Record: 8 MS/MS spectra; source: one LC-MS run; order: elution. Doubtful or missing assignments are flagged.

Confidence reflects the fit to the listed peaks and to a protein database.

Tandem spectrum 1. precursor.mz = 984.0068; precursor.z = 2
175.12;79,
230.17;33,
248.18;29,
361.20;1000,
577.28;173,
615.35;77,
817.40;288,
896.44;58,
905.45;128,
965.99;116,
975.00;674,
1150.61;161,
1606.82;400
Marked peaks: 175.12 y1; 361.20 y2; 577.28 y4; 1150.61 y7; 615.35 b3; 817.40 b5; 1606.82 b10; 975.00 p-18^2; 230.17 cleaved tag
What it could be:
#1 (+229.16)-NRDSDK(+229.16)TDTDWR, probability 90%
Matched intensity: 90%
Bond coverage: 5 of 11
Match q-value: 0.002

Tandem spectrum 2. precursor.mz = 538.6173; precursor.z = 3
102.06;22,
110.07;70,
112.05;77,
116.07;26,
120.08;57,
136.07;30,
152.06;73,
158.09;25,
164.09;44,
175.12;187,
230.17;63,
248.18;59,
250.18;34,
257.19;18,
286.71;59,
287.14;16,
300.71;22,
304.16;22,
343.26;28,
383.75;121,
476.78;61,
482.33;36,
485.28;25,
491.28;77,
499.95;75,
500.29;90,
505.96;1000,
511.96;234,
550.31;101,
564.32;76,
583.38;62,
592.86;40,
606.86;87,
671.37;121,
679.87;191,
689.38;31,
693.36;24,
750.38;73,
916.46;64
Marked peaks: 175.12 y1; 304.16 y2; 564.32 y4; 693.36 y5; 750.38 y6; 343.26 b1; 250.18 b2^2; 300.71 b3^2; 158.09 y1-17; 287.14 y2-17; 916.46 y8-98; 482.33 b2-17; 583.38 b3-17; 383.75 b5-98^2; 476.78 b7-98^2; 550.31 b8-98^2; 606.86 b9-98^2; 671.37 b10-98^2; 505.96 p-98^3; 102.06 Imm-E; 120.08 Imm-F; 230.17 cleaved tag
What it could be:
#1 (+229.16)-IRTPS(+79.97)GEFLER, probability 98%
Matched intensity: 65%
Bond coverage: 8 of 10
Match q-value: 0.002

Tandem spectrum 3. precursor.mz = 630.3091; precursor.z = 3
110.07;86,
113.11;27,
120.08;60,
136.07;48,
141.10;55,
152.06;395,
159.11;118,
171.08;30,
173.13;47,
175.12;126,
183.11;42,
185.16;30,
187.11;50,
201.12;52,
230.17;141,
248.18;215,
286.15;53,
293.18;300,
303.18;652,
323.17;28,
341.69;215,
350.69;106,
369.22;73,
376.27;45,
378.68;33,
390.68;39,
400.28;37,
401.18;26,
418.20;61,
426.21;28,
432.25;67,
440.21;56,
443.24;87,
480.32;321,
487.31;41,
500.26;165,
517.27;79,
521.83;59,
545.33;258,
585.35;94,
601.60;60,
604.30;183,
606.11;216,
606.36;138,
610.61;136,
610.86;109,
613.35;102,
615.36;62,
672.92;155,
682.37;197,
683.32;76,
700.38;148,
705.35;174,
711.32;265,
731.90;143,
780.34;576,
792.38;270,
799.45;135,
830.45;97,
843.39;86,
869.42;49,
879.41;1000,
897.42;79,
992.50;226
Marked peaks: 175.12 y1; 303.18 y2; 418.20 y3; 517.27 y4; 604.30 y5; 705.35 y6; 792.38 y7; 879.41 y8; 440.21 y8^2; 992.50 y9; 711.32 b5; 897.42 b7; 286.15 y2-17; 401.18 y3-17; 443.24 b3-98; 500.26 b4-98; 613.35 b5-98; 700.38 b6-98; 780.34 b6-18; 799.45 b7-98; 869.42 a7; 159.11 SV-28 internal; 173.13 IS-28 internal; 183.11 IS-18 internal; 187.11 SV internal; 201.12 IS internal; 230.17 cleaved tag
What it could be:
#1 (+229.16)-SGS(+79.97)GISVISSTSVDQR, probability 70%
#2 (+229.16)-S(+79.97)GSGISVISSTSVDQR, probability 25%
Same sequence; the site is what is uncertain.

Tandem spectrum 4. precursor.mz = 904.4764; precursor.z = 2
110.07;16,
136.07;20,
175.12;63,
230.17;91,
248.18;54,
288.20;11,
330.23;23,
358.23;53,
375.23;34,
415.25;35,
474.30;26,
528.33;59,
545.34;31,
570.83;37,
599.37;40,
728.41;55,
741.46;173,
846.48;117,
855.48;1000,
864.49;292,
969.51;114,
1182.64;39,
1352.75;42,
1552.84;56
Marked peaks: 175.12 y1; 288.20 y2; 375.23 y3; 474.30 y4; 545.34 y5; 741.46 y7; 358.23 b1; 415.25 b2; 528.33 b3; 599.37 b4; 728.41 b5; 1182.64 y12-98; 1352.75 y14-98; 969.51 b8-98; 330.23 a1; 855.48 p-98^2; 230.17 cleaved tag
What it could be:
#1 (+229.16)-QGLAETAS(+79.97)PVAVSLR, probability 90%
#2 (+229.16)-QGLAET(+79.97)ASPVAVSLR, probability 10%
Same sequence; the site is what is uncertain.
Matched intensity: 76%
Bond coverage: 11 of 14

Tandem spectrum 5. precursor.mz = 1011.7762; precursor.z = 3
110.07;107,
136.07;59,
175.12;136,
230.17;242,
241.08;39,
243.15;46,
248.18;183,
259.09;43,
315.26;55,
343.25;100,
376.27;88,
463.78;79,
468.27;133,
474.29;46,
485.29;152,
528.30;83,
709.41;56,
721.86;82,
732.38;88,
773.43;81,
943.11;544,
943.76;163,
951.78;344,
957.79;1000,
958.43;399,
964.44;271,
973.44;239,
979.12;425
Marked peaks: 175.12 y1; 485.29 y4; 243.15 y4^2; 463.78 y9^2; 528.30 y10^2; 721.86 y13^2; 343.25 b1; 474.29 b2; 732.38 b4; 468.27 y4-17; 709.41 y7-17; 315.26 a1; 979.12 p-98^3; 230.17 cleaved tag
What it could be:
#1 (+229.16)-IMEETS(+79.97)GM(+15.99)EEEEEEESIAAVPGRR, probability 50%
#2 (+229.16)-IMEET(+79.97)SGM(+15.99)EEEEEEESIAAVPGRR, probability 40%
Same sequence; the site is what is uncertain.

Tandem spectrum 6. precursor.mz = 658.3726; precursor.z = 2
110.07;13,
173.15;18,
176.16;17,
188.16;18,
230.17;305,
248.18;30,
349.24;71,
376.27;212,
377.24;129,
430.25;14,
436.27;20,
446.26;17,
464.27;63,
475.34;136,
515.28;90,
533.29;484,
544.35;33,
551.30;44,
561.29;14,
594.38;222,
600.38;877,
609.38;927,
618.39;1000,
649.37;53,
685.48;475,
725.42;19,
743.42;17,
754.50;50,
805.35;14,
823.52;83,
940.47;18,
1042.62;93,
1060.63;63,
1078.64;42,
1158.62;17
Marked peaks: 376.27 y1; 475.34 y2; 685.48 y4; 377.24 b1; 464.27 b2; 940.47 b6; 754.50 y5-98; 446.26 b2-18; 533.29 b3-98; 743.42 b5-98; 349.24 a1; 436.27 a2; 609.38 p-98^2; 649.37 p-18^2; 230.17 cleaved tag
What it could be:
#1 (+229.16)-FSS(+79.97)PIVK(+229.16), probability 99%
Matched intensity: 52%
Bond coverage: 5 of 6
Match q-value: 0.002

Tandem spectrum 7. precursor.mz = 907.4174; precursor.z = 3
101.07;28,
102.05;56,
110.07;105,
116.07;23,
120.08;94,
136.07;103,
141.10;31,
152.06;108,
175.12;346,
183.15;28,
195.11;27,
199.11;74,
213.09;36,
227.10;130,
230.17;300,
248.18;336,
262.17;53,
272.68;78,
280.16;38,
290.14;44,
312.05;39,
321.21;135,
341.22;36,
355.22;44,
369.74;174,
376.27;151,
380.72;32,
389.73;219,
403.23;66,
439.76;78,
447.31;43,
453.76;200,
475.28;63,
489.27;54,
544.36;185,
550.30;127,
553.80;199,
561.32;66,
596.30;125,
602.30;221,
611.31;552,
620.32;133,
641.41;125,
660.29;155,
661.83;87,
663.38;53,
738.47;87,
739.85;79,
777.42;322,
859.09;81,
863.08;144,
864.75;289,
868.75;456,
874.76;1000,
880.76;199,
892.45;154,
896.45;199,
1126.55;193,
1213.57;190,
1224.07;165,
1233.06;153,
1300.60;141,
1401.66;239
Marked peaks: 175.12 y1; 290.14 y2; 403.23 y3; 550.30 y4; 663.38 y5; 777.42 y6; 892.45 y7; 1126.55 y9; 1213.57 y10; 1300.60 y11; 1401.66 y12; 262.17 b2^2; 355.22 b4^2; 660.29 b9^2; 389.73 b5-98^2; 453.76 b6-98^2; 489.27 b7-98^2; 553.80 b8-98^2; 611.31 b9-98^2; 661.83 b10-98^2; 874.76 p-98^3; 101.07 Imm-Q; 102.05 Imm-E; 110.07 Imm-H; 120.08 Imm-F; 230.17 cleaved tag
What it could be:
#1 (+229.16)-HRVSS(+79.97)QAEDTSSSFDNLFIDR, probability 95%
Matched intensity: 53%
Bond coverage: 13 of 20
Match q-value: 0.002

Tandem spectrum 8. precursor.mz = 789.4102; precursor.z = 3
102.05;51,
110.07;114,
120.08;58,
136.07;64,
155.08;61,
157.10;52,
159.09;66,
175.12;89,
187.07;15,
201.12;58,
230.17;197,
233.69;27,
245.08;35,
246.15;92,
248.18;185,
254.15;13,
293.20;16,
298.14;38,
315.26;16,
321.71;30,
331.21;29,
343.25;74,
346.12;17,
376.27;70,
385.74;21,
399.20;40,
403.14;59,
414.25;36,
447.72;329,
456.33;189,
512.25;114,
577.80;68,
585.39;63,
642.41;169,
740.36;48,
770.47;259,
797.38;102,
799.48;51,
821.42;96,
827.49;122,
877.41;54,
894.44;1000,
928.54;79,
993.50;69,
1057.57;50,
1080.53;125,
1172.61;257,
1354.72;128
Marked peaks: 175.12 y1; 246.15 y2; 877.41 y9; 343.25 b1; 642.41 b4; 770.47 b5; 827.49 b6; 315.26 a1
What it could be:
#1 (+229.16)-LDALQGPPRTGGPS(+79.97)PAGPAAAR, probability 85%
Matched intensity: 18%
Bond coverage: 7 of 21
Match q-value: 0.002

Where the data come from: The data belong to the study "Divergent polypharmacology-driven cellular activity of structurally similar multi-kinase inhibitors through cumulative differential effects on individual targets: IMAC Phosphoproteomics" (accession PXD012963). Organism of origin: Homo sapiens. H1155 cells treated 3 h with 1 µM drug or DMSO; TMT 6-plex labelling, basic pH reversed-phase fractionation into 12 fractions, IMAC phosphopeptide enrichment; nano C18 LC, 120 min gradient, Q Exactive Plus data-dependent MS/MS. Sample conditions: strain: NCI-H1155; material: cells; health: lung cancer cell line; dose: 1 µM; time: 3 h; extract: IMAC phosphopeptide enrichment; tmt channels: DMSO vehicle, foretinib, cabozantinib (duplicates each). Proteins were cut into peptides with trypsin.